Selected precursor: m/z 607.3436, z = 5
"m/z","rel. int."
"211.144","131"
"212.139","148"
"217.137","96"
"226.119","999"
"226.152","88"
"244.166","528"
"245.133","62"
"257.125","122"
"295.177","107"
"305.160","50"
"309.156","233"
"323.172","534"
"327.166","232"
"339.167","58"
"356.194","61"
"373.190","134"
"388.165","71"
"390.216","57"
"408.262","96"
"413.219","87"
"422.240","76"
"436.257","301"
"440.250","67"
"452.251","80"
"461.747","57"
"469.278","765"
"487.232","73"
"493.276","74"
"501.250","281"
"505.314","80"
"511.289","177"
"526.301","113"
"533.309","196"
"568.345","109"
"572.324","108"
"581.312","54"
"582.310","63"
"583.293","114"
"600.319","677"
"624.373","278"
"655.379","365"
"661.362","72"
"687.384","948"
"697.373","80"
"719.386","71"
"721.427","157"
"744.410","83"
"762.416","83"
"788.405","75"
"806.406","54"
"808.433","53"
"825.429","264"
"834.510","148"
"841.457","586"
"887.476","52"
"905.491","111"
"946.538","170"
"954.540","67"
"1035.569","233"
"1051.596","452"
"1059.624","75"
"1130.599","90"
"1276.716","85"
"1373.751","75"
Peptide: LMQQVPQPIPQTLALPPQPLWSVPQPK isolated at M+1 [highly likely, 90%]
Mods: none; Calculated mass: 3030.6729 Da; Matched intensity: 82%; Protein: Beta-casein (CSN2, P05814); Location: 149-175; Taxon: Homo sapiens; Neutral mass: 3031.682 Da (M+1 peak)
Fragment matches:
211.144: internal-PI
217.137: a2
226.119: internal-PQ
244.166: y2
245.133: b2
257.125: internal-QQ
309.156: internal-PQT-H2O
323.172: internal-PQP
327.166: internal-PQT
356.194: internal-QQV
373.190: b3
388.165: internal-MQQ
422.240: internal-VPQP
436.257: internal-PQPI
440.250: internal-IPQT
452.251: y4-NH3
469.278: y4
487.232: internal-MQQV
501.250: b4
511.289: internal-PQTLA
526.301: y9 2+
533.309: internal-PQPIP
568.345: y5
572.324: a5
582.310: b5-H2O
583.293: b5-NH3
600.319: b5
624.373: internal-PQTLAL
655.379: y6
687.384: y12 2+
697.373: b6
719.386: internal-PPQPLW
825.429: b7
841.457: y7
954.540: y8
1035.569: b9
1051.596: y9
1276.716: y11
1373.751: y12

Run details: Material from Homo sapiens was analysed. Conditions of this sample: material: breast milk. The data were collected using HCD fragmentation.